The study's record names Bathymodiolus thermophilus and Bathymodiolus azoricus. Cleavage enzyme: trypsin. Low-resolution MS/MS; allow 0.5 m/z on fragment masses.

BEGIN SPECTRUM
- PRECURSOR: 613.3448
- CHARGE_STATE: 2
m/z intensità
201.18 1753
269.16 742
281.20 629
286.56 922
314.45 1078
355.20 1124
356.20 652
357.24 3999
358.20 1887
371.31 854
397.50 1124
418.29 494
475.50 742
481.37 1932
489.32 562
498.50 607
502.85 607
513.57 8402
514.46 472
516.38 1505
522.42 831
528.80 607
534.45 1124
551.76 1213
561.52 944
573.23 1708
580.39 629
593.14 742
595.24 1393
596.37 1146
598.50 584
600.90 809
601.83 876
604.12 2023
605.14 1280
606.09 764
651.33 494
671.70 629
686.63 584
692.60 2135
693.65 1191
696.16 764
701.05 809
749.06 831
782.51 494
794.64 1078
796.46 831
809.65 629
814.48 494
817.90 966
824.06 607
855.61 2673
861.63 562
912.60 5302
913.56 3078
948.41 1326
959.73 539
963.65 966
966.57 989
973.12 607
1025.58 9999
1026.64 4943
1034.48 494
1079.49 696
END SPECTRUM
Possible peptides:
1. TVIGYGIFDLK 99%
Modified residues: none | Elemental formula: C59H92N12O16
Fragment ions: 1025.58 [y9], 513.57 [y9²⁺], 912.60 [y8], 1026.64 [y9 iso1], 913.56 [y8 iso1], 855.61 [y7], 692.60 [y6], 201.18 [b2], 516.38 [b5-H2O], 693.65 [y6 iso1], 534.45 [b5], 314.45 [b3], 966.57 [b9], 371.31 [b4], 522.42 [y4], 686.63 [b7-H2O]